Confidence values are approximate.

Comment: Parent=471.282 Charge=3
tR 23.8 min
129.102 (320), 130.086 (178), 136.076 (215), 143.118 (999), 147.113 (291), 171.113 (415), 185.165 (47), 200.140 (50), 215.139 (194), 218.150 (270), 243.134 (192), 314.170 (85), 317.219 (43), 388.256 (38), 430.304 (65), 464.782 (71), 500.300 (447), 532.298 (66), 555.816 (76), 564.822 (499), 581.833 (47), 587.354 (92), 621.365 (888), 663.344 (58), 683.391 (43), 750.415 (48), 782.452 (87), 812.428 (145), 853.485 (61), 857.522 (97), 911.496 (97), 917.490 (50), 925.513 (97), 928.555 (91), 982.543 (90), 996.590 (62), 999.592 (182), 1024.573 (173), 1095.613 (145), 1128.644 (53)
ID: AVLEAAGVRDIVAK (confidence 99%)
Modified residues: none | Formula: C62H110N18O19 | Intensity explained: 80% | Bond coverage: 9 of 13 | Protein: Small ribosomal subunit protein uS5 (rpsE, B2UQM7) | Position in protein: 109-122 | Organism: Akkermansia muciniphila
Annotation: 147.113 [y1]; 218.150 [y2]; 317.219 [y3]; 430.304 [y4]; 857.522 [y8]; 928.555 [y9]; 464.782 [y9(2+)]; 999.592 [y10]; 500.300 [y10(2+)]; 1128.644 [y11]; 564.822 [y11(2+)]; 621.365 [y12(2+)]; 171.113 [b2]; 982.543 [b10]; 1095.613 [b11]; 129.102 [y1-H2O]; 130.086 [y1-NH3]; 200.140 [y2-H2O]; 555.816 [y11-H2O(2+)]; 143.118 [a2]; 215.139 [internal LE-CO]; 243.134 [internal LE]; 314.170 [internal LEA]

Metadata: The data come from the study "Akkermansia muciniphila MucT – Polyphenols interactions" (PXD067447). The sample comes from Akkermansia muciniphila ATCC BAA-835. Sample details: strain: MucT (ATCC BAA-835); material: cells; medium: basal medium; treatment: vehicle control; time: 12 h. For digestion, trypsin was used. Acquisition details: instrument Orbitrap Exploris 480, fragmentation HCD.